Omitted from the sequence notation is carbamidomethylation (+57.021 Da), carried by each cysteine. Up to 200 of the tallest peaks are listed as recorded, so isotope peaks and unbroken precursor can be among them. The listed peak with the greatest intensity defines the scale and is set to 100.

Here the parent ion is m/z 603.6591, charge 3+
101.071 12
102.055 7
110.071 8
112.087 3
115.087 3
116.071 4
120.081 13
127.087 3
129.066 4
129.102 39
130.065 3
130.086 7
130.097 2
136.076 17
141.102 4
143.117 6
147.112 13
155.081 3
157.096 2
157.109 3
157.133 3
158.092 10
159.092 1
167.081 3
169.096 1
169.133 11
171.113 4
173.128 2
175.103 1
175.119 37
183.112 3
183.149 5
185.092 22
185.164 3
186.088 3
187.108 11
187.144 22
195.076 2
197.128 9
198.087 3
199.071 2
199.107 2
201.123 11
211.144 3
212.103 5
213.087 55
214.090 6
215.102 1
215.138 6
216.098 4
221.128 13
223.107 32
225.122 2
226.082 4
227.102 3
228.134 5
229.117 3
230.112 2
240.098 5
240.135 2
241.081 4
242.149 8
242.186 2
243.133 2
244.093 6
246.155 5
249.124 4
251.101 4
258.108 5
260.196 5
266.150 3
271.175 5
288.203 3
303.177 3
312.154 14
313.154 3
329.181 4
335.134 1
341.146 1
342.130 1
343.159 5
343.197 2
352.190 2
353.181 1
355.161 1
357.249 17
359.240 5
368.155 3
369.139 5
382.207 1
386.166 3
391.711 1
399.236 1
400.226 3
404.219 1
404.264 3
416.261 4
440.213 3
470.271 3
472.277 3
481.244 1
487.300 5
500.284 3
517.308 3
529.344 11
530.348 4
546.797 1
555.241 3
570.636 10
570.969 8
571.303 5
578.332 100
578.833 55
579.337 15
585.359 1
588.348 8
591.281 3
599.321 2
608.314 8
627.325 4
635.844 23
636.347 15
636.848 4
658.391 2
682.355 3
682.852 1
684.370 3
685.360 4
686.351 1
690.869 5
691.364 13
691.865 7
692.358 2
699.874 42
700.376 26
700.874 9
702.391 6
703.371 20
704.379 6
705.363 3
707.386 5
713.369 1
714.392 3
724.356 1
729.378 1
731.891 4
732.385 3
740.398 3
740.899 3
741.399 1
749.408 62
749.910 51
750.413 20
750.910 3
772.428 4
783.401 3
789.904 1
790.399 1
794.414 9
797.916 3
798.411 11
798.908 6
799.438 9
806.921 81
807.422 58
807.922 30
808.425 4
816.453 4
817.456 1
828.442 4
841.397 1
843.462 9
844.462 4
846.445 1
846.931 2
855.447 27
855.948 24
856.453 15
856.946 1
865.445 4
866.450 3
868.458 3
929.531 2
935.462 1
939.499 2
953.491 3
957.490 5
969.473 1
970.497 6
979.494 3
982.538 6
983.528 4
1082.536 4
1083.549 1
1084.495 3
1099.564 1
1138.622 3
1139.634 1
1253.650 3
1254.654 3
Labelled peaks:
175.119: y1 +R
288.203: y2 +L
416.261: y3 +Q
529.344: y4 +L
658.391: y5 +E
772.428: y6 +N
843.462: y7 +A
500.284: y8++ +R
578.332: y10++ +GV
635.844: y11++ +D
699.874: y12++ +Q
749.408: y13++ +V
806.921: y14++ +D
855.447: y15++ +P
570.636: y15+++
197.128: b2 +VP
312.154: b3 +D
157.109: y1-H2O
158.092: y1-NH3
271.175: y2-NH3
399.236: y3-NH3
982.538: y8-NH3
1138.622: y10-NH3
1253.650: y11-NH3
690.869: y12-H2O++
691.364: y12-NH3++
740.398: y13-H2O++
797.916: y14-H2O++
798.411: y14-NH3++
846.445: y15-H2O++
846.931: y15-NH3++
169.133: a2
129.102: int. GV-CO
157.096: int. GV
185.092: int. PD-CO
186.088: int. AN
187.108: int. DV-CO
213.087: int. PD
215.102: int. DV
215.138: int. EL-CO
216.098: int. QD-CO
225.122: int. EL-H2O
228.134: int. VQ
242.149: int. LQ
243.133: int. EL
244.093: int. QD
343.159: int. DVQ
440.213: int. PDVQ
555.241: int. PDVQD
101.071: immonium Q
102.055: immonium E
112.087: immonium R-NH3
214.090: int. PD 13C
313.154: b3 13C
530.348: y4 13C
570.969: y15+++ 13C
571.303: y15+++ 13C2
578.833: y10++ 13C
579.337: y10++ 13C2
636.347: y11++ 13C
636.848: y11++ 13C2
691.865: y12-NH3++ 13C
700.376: y12++ 13C
700.874: y12++ 13C2
740.899: y13-H2O++ 13C
741.399: y13-H2O++ 13C2
749.910: y13++ 13C
750.413: y13++ 13C2
750.910: y13++ 13C3
798.908: y14-NH3++ 13C
807.422: y14++ 13C
807.922: y14++ 13C2
808.425: y14++ 13C3
844.462: y7 13C
855.948: y15++ 13C
856.453: y15++ 13C2
1139.634: y10-NH3 13C
1254.654: y11-NH3 13C
Proposed sequence: VPDVQDGVRANELQLR
Probability correct: 99%
Mods: none
Molecular formula: C76H129N25O26
Theoretical neutral mass: 1807.9541 Da
Share of listed intensity explained: 68%
Backbone bonds with an ion: 14 of 15
Protein match: Plectin (PLEC, Q15149)
Species: Homo sapiens
Precursor neutral mass: 1807.955 Da

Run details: The analysed material came from Homo sapiens. Sample conditions: material: primary fibroblasts; treatment: untreated control; extract: nuclear protein fraction; method: LC-MS/MS Q Exactive, data-dependent, label-free. The peptides come from proteins digested with trypsin. Ion dissociation was performed by HCD.